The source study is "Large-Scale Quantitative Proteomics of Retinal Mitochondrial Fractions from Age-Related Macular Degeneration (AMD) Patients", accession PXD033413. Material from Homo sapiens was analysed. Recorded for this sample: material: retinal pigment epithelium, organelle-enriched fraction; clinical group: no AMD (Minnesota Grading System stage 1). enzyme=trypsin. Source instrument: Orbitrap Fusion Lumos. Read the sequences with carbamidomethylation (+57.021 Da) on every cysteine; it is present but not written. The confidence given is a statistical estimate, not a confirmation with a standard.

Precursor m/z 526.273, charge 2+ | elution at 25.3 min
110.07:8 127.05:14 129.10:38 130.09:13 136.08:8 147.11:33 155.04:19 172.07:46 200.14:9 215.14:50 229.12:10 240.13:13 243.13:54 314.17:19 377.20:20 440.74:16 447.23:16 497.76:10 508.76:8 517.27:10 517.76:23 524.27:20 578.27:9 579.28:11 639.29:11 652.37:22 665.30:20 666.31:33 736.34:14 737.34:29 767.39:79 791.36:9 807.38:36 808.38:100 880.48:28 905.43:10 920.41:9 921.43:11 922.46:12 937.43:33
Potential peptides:
- GNIDKFTEK (0.99)
Share of listed intensity explained: 41% | Cleavages seen: 7 of 8 | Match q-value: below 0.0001 | Organism: Homo sapiens | Observed mass: 1050.531 Da | Order not shown by the fragments: T7-E8
Interpreted peaks:
- 129.10: y1-H2O
- 130.09: y1-NH3
- 147.11: y1
- 155.04: b2-NH3
- 172.07: b2
- 377.20: y3
- 440.74: y7++
- 497.76: y8++
- 517.27: prec-H2O++
- 517.76: prec-NH3++
- 524.27: y4
- 652.37: y5
- 767.39: y6
- 880.48: y7
- 905.43: b8
Likely co-fragmented peptide: IEAASMSGAGR [z=2] - b2 243.13, b3 314.17, y5 447.23, y6 578.27, y7 665.30, y8 736.34, y9 807.38